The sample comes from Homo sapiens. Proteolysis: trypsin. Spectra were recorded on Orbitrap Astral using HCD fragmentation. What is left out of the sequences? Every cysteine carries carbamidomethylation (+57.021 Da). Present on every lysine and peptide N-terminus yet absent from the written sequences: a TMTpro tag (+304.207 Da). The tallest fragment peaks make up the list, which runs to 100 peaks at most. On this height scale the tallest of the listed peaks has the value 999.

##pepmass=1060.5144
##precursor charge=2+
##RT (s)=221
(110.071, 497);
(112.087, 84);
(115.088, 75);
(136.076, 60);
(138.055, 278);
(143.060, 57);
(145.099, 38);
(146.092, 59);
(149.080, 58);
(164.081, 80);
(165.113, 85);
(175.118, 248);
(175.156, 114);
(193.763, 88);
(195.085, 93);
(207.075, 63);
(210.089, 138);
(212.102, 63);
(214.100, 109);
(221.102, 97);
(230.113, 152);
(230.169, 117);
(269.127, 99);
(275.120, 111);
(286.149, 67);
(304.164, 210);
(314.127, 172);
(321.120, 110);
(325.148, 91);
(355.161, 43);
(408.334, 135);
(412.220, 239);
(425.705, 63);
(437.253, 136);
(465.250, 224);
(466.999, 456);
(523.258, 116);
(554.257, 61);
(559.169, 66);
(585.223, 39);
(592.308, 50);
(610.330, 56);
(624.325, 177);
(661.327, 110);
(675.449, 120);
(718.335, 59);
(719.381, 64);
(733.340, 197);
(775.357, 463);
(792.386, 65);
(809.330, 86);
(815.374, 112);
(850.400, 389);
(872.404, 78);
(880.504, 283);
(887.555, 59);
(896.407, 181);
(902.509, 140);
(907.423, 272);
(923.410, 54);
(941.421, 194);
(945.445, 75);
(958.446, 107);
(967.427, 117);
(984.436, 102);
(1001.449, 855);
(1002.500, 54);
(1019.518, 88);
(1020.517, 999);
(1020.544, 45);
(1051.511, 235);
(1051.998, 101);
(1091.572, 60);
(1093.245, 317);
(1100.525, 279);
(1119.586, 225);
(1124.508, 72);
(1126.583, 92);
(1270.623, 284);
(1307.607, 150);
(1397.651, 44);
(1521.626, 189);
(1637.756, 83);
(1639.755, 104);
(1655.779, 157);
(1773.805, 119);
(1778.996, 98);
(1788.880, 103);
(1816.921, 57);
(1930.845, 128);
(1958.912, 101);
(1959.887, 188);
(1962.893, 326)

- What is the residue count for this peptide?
  16 residues long.

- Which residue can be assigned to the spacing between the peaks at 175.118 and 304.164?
  The difference is 129.046, which corresponds to glutamate (E), residue mass 129.043.

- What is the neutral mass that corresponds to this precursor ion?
  Neutral mass: 2119.014 Da; formula: (m/z − 1.00728) × 2.

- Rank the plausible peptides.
  CQQEGLVPEGGVEEER
Match confidence: near certain

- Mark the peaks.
  112.087 -> immonium R-NH3, 175.118 -> y1, 286.149 -> y2-H2O, 304.164 -> y2, 437.253 -> a1, 465.250 -> b1, 661.327 -> y5, 718.335 -> y6, 775.357 -> y7, 850.400 -> b4, 907.423 -> b5, 984.436 -> y9-NH3, 1001.449 -> y9, 1002.500 -> b6-H2O, 1020.517 -> b6, 1051.511 -> precursor-H2O^2, 1051.998 -> precursor-NH3^2, 1100.525 -> y10, 1119.586 -> b7, 1270.623 -> y12, 1637.756 -> y15-H2O, 1655.779 -> y15

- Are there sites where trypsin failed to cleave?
  None were missed.

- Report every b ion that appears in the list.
  b1, b4, b5, b6 and b7.